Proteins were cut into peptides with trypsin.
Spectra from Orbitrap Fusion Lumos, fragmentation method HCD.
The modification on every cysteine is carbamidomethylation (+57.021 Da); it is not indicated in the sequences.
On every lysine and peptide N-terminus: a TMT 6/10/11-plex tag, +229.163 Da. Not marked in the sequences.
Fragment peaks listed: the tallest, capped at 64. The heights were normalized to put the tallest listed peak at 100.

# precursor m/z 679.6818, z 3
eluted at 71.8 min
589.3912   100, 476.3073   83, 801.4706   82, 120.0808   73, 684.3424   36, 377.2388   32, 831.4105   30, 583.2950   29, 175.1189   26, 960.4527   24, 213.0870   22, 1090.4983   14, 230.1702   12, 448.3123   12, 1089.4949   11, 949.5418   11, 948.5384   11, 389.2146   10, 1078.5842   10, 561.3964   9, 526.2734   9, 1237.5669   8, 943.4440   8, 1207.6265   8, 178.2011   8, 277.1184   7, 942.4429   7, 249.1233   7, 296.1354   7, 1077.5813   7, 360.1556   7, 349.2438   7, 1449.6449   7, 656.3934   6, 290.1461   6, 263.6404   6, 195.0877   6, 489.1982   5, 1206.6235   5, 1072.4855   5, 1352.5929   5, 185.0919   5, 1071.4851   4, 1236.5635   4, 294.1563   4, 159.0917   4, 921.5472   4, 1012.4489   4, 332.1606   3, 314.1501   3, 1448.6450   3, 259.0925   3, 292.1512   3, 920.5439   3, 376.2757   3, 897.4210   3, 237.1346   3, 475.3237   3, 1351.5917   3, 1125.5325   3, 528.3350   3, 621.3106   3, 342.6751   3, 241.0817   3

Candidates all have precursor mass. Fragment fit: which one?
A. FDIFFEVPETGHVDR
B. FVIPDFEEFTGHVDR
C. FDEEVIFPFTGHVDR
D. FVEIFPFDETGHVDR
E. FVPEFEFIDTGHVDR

B, which is FVIPDFEEFTGHVDR.

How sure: 99%
What each peak is: 120.0808 = Imm-F, 175.1189 = y1, 185.0919 = internal PD-CO, 195.0877 = internal GH, 213.0870 = internal PD, 230.1702 = intact tag, 237.1346 = internal HV, 241.0817 = internal EE-H2O, 249.1233 = internal FT, 259.0925 = internal EE, 263.6404 = y4++, 277.1184 = internal FE, 290.1461 = y2, 292.1512 = y5++, 294.1563 = internal GHV, 296.1354 = internal TGH, 342.6751 = y6++, 349.2438 = a1, 360.1556 = internal PDF, 377.2388 = b1, 389.2146 = y3, 448.3123 = a2, 476.3073 = b2, 489.1982 = internal PDFE, 526.2734 = y4, 561.3964 = a3, 583.2950 = y5, 589.3912 = b3, 684.3424 = y6, 801.4706 = b5, 831.4105 = y7, 920.5439 = a6, 942.4429 = y8-H2O, 943.4440 = y8-H2O iso1, 948.5384 = b6, 949.5418 = b6 iso1, 960.4527 = y8, 1071.4851 = y9-H2O, 1072.4855 = y9-H2O iso1, 1077.5813 = b7, 1089.4949 = y9, 1090.4983 = y9 iso1, 1206.6235 = b8, 1236.5635 = y10, 1351.5917 = y11, 1448.6450 = y12